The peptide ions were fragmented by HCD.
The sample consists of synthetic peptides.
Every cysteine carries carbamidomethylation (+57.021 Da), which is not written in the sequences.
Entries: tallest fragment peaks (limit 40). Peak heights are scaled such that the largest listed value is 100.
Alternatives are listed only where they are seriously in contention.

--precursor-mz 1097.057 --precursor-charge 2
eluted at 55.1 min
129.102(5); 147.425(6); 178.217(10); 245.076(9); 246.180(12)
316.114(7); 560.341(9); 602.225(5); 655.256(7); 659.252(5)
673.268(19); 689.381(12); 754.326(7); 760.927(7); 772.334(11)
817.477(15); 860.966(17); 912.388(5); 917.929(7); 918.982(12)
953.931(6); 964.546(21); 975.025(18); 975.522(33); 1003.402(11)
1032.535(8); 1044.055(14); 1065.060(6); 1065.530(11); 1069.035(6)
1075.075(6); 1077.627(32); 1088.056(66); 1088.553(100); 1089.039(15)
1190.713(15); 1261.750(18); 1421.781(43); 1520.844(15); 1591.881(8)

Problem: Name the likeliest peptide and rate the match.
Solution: EDIDEAVCAILFKENSIVK (very strong, 99%)

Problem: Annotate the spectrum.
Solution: 246.180 is y(2) | 560.341 is y(5) | 689.381 is y(6) | 817.477 is y(7) | 964.546 is y(8) | 1077.627 is y(9) | 1190.713 is y(10) | 1261.750 is y(11) | 1421.781 is y(12) | 1520.844 is y(13) | 760.927 is y(13)(2+) | 1591.881 is y(14) | 860.966 is y(15)(2+) | 975.025 is y(17)(2+) | 1032.535 is y(18)(2+) | 245.076 is b(2) | 602.225 is b(5) | 673.268 is b(6) | 772.334 is b(7) | 1003.402 is b(9) | 917.929 is b(16)(2+) | 129.102 is y(1)-H2O | 655.256 is b(6)-H2O | 754.326 is b(7)-H2O | 1088.056 is p-H2O(2+) | 1088.553 is p-NH3(2+) | 316.114 is int(DEA) | 975.522 is y(17)(2+) 13C

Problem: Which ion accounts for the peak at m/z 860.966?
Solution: m/z 860.966 represents y(15)(2+), namely the last 15 residues (EAVCAILFKENSIVK), charge 2+.

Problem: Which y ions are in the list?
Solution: y2, y5, y6, y7, y8, y9, y10, y11, y12, y13, y14, y15, y17 and y18.